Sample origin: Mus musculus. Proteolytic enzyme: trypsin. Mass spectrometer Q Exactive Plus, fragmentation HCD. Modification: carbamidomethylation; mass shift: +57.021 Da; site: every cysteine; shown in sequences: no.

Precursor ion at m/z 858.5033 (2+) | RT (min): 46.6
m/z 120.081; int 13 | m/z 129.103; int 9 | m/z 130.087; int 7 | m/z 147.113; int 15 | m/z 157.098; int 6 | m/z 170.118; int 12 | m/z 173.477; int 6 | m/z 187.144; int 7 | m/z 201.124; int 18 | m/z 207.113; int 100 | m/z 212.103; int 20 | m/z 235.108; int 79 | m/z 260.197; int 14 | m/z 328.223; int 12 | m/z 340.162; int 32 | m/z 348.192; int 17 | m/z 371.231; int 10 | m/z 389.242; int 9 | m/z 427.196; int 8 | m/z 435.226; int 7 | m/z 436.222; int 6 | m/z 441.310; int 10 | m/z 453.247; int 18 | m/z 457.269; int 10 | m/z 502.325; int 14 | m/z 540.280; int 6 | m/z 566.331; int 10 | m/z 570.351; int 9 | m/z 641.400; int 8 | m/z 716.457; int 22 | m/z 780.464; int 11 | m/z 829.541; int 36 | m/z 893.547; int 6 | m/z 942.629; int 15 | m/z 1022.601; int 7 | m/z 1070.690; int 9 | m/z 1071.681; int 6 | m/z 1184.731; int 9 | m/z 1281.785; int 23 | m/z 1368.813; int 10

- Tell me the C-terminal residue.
  Lysine, written K.

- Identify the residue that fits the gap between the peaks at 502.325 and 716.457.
  The separation is 214.132, consistent with lysine (K) with hydroxyisobutyrylation at residue mass 214.132.

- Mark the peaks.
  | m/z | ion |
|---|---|
| 147.113 | y1 +K |
| 260.197 | y2 +I |
| 389.242 | y3 +E |
| 502.325 | y4 +L |
| 716.457 | y5 +K[+86.0368] |
| 829.541 | y6 +L |
| 942.629 | y7 +I |
| 1070.690 | y8 +Q |
| 1184.731 | y9 +N |
| 1281.785 | y10 +P |
| 641.400 | y10²⁺ |
| 1368.813 | y11 +S |
| 235.108 | b2 +SF |
| 348.192 | b3 +L |
| 435.226 | b4 +S |
| 129.103 | y1-H2O |
| 130.087 | y1-NH3 |
| 371.231 | y3-H2O |
| 207.113 | a2 |
| 201.124 | int LS |
| 212.103 | int PN |
| 328.223 | int LK[+86.0368] |
| 340.162 | int PNQ |
| 427.196 | int SPNQ |
| 441.310 | int ILK[+86.0368] |
| 453.247 | int PNQI |
| 457.269 | int K[+86.0368]LE |
| 566.331 | int PNQIL |
| 570.351 | int LK[+86.0368]LE |
| 780.464 | int PNQILK[+86.0368] |
| 120.081 | immonium F |

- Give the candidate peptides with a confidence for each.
  SFLSPNQILK[+86.0368]LEIK [90%]